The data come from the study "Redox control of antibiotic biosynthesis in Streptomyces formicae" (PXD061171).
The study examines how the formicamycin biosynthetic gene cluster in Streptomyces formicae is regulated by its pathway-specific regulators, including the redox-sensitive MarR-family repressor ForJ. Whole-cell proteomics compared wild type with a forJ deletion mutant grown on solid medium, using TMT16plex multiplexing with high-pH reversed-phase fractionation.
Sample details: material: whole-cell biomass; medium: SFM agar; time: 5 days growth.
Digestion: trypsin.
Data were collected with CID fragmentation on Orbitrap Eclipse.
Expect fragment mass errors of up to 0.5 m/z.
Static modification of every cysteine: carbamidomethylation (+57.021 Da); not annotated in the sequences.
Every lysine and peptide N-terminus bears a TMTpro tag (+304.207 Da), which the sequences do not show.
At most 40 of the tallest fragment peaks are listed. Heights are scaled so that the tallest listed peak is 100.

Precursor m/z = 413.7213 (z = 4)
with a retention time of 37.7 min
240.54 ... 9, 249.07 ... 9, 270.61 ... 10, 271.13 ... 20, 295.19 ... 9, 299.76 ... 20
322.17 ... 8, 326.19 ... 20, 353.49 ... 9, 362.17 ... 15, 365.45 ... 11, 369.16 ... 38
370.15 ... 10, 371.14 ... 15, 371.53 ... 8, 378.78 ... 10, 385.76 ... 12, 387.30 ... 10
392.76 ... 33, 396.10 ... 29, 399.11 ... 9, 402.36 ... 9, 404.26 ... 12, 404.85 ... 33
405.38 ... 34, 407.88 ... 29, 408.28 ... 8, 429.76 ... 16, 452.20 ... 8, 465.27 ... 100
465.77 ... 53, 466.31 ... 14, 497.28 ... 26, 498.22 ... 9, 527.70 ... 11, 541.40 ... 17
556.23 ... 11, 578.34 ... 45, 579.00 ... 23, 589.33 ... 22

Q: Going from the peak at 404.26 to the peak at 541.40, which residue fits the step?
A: It works out to 137.14, which fits histidine (H) (residue mass 137.06).

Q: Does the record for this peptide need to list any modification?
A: No modification to report.

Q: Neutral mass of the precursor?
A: The neutral mass is 1650.856 Da, from (m/z − 1.00728) × 4.

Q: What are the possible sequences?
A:
1) VHGPYAPEQGHR (99%)

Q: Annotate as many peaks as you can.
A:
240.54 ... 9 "?", 249.07 ... 9 "?", 270.61 ... 10 "?", 271.13 ... 20 "?", 295.19 ... 9 "?", 299.76 ... 20 "?"
322.17 ... 8 "?", 326.19 ... 20 "?", 353.49 ... 9 "?", 362.17 ... 15 "y6 2+", 365.45 ... 11 "?", 369.16 ... 38 "y3"
370.15 ... 10 "y3 isotope", 371.14 ... 15 "?", 371.53 ... 8 "?", 378.78 ... 10 "?", 385.76 ... 12 "?", 387.30 ... 10 "?"
392.76 ... 33 "?", 396.10 ... 29 "?", 399.11 ... 9 "?", 402.36 ... 9 "?", 404.26 ... 12 "b1", 404.85 ... 33 "?"
405.38 ... 34 "?", 407.88 ... 29 "?", 408.28 ... 8 "?", 429.76 ... 16 "?", 452.20 ... 8 "?", 465.27 ... 100 "b6 2+"
465.77 ... 53 "?", 466.31 ... 14 "?", 497.28 ... 26 "y4", 498.22 ... 9 "y4 isotope", 527.70 ... 11 "y9 2+", 541.40 ... 17 "b2"
556.23 ... 11 "y10 2+", 578.34 ... 45 "b8 2+", 579.00 ... 23 "?", 589.33 ... 22 "?"

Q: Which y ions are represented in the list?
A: y3, y4, y6, y9 and y10.

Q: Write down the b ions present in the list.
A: b1, b2, b6 and b8.